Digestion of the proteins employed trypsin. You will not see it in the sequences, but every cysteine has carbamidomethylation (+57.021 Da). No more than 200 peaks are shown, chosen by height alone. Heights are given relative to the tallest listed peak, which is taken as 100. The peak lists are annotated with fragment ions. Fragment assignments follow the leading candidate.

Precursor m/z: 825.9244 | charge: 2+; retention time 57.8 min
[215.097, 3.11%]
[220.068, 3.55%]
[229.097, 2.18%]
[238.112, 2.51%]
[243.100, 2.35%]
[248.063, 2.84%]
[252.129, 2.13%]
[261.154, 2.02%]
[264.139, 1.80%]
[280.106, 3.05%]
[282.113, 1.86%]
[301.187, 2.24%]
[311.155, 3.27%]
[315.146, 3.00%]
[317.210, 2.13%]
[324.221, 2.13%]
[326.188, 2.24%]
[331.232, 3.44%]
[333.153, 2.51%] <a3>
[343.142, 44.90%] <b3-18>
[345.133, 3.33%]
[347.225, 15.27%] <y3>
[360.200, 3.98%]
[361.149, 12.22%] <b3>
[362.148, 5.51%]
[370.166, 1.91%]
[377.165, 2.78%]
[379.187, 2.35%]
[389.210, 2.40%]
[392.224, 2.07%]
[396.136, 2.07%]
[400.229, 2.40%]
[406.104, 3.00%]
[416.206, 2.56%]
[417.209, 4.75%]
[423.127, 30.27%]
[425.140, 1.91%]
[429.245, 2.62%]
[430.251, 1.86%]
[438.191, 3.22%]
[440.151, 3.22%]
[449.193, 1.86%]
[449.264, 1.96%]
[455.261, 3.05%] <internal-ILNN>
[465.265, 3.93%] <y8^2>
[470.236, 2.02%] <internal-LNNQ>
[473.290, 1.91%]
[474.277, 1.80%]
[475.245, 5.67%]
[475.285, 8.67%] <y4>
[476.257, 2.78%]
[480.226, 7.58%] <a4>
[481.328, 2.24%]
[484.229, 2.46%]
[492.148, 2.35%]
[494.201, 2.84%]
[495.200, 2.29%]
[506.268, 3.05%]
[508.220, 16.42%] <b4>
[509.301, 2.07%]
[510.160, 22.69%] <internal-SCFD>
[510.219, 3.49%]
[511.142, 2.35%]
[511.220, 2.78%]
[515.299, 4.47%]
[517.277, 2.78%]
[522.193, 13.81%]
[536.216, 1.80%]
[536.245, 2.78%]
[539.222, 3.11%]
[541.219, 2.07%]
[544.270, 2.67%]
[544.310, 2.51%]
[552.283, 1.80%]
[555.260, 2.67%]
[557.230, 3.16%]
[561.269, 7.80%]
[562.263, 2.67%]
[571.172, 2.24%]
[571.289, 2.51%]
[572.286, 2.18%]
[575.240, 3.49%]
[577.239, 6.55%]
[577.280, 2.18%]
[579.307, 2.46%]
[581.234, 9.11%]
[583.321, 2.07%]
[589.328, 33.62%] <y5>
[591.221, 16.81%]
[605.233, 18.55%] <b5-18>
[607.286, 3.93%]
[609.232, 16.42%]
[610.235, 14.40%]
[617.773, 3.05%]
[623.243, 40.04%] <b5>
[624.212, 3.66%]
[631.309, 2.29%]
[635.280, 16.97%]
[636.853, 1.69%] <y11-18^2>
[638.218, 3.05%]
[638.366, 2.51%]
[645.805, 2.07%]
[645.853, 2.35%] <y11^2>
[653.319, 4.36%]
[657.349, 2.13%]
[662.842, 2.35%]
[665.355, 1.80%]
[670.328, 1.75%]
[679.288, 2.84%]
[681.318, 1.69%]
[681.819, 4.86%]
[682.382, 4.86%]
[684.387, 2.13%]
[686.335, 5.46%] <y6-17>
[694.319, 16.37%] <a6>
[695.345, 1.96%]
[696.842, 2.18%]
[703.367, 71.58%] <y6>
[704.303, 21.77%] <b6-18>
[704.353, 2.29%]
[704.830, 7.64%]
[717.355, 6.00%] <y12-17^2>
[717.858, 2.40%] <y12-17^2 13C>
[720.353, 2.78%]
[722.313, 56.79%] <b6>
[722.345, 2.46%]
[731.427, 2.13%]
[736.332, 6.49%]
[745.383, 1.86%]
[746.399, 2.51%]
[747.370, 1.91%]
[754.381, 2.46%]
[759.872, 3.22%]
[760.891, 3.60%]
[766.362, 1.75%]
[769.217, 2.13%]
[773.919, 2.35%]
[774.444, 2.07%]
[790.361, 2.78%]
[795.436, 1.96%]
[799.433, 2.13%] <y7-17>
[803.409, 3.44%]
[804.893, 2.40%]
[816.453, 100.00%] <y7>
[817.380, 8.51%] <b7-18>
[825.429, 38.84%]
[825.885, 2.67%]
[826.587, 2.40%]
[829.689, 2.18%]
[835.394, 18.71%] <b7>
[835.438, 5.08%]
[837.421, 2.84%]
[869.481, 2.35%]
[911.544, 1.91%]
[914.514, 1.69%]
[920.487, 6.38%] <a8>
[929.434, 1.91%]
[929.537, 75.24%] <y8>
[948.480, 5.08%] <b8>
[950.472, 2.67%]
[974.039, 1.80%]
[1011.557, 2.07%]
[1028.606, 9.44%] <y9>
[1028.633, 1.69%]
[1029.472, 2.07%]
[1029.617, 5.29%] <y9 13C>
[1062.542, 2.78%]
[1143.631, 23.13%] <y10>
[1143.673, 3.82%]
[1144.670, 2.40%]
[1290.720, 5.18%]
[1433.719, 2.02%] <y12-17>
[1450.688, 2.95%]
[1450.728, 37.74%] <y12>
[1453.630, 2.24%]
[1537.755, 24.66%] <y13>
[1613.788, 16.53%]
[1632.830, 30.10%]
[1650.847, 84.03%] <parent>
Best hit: ISCFDVILNNQVTK (0.99)
Calculated monoisotopic mass: 1649.8447 Da; Precursor mass error: -6.3 ppm; Share of listed intensity explained: 59%; Backbone bonds with an ion: 11 of 13; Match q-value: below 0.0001; Precursor neutral mass: 1649.834 Da; Order not fixed by the main ion series: V12-K14